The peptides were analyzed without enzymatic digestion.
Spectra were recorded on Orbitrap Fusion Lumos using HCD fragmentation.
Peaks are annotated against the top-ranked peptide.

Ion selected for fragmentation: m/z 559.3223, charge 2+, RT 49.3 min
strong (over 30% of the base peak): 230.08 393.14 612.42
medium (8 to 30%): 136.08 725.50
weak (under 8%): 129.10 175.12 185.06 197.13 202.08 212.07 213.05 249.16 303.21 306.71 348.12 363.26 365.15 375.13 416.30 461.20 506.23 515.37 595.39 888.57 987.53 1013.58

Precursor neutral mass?
1116.630 Da; that is (m/z − 1.00728) times 2.

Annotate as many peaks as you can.
  175.12 y1 +R
  303.21 y2 +K
  416.30 y3 +I
  515.37 y4 +V
  612.42 y5 +P
  306.71 y5++
  725.50 y6 +I
  363.26 y6++
  888.57 y7 +Y
  230.08 b2 +DN
  393.14 b3 +Y
  506.23 b4 +I
  595.39 y5-NH3
  212.07 b2-H2O
  213.05 b2-NH3
  375.13 b3-H2O
  202.08 a2
  365.15 a3
  197.13 int. PV
  136.08 immonium Y

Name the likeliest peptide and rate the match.
DNYIPVIKR
Match confidence: 0.99
Also possible: -

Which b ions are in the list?
b2, b3 and b4.

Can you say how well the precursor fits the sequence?
Calculated m/z: 559.3218; error: +0.8 ppm.

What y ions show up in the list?
y1, y2, y3, y4, y5, y6 and y7.